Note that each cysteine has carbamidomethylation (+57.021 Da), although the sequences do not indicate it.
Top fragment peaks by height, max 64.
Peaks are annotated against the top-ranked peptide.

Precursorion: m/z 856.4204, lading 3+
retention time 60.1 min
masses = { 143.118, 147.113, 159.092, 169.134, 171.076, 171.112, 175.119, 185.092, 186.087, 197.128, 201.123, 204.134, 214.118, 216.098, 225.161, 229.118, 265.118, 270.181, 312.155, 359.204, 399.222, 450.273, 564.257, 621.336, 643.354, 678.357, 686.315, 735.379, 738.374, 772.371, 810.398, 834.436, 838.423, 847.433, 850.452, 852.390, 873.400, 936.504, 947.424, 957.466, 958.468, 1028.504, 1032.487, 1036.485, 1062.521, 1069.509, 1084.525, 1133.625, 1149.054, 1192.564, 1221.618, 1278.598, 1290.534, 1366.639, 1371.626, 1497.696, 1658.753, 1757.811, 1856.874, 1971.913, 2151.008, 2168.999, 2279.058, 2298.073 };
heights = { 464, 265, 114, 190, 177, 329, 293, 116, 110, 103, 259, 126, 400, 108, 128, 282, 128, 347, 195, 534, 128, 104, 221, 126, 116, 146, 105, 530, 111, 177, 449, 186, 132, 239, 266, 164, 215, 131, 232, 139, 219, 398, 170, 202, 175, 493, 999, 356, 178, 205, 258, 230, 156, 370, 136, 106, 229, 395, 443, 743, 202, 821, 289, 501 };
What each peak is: no assignments
Candidates: not identified

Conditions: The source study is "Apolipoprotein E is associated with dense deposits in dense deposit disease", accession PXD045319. Source species: Homo sapiens. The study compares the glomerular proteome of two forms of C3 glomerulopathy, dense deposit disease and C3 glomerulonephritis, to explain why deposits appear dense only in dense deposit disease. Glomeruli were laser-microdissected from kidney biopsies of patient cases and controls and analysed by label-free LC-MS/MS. Sample details: material: laser-microdissected glomeruli (FFPE kidney biopsy); clinical group: C3 glomerulonephritis. Enzyme used for proteolysis: trypsin.